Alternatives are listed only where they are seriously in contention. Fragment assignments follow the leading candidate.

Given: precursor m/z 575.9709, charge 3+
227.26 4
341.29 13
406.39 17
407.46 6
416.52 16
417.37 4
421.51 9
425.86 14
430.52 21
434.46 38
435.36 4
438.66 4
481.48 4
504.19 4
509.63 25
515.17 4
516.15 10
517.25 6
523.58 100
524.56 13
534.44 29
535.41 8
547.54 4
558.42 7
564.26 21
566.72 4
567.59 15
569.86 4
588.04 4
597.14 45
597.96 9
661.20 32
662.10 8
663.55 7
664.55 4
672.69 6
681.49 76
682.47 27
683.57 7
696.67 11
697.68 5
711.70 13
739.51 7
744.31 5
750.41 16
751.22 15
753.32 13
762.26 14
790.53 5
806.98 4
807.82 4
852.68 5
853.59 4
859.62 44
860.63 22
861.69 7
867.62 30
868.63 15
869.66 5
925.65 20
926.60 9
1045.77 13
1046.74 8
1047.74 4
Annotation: 406.39: y4, 534.44: y5, 681.49: y6, 341.29: y6(2+), 867.62: y7, 434.46: y7(2+), 516.15: y8(2+), 672.69: y11(2+), 750.41: y12(2+), 806.98: y13(2+), 227.26: b2, 696.67: b6, 859.62: b7, 430.52: b7(2+), 1045.77: b8, 523.58: b8(2+), 597.14: b9(2+), 661.20: b10(2+), 711.70: b11(2+), 762.26: b12(2+), 790.53: b13(2+), 421.51: b7-18(2+), 588.04: b9-18(2+), 407.46: y4 iso1, 535.41: y5 iso1, 682.47: y6 iso1, 697.68: b6 iso1, 860.63: b7 iso1, 868.63: y7 iso1, 1046.74: b8 iso1
Proposed peptide: ILRPESYWFQTTGK [0.99]
Chemical formula: C81H120N20O22
Calculated monoisotopic mass: 1724.8886 Da
Mass error: +1.3 ppm
Share of listed intensity explained: 69%
Backbone bonds with an ion: 11 of 13
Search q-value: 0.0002
Source protein: Photosystem I reaction center subunit IV (SELMODRAFT_49753, D8S8J0)
Taxon: Selaginella moellendorffii
Observed mass: 1724.891 Da

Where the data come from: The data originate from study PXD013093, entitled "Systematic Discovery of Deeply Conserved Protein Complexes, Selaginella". The sample was obtained from Selaginella moellendorffii. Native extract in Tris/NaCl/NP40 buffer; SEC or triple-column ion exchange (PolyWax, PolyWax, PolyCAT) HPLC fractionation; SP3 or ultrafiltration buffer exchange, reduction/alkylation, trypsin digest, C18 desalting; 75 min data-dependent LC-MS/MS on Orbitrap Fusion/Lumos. Sample conditions: run type: fraction series; material: green tissue; extract: native protein extract, size exclusion chromatography; fraction: SEC fraction 04. The enzyme used for digestion was trypsin. The instrument was Orbitrap Fusion Lumos. The fragment scans are low resolution (about ±0.5 m/z).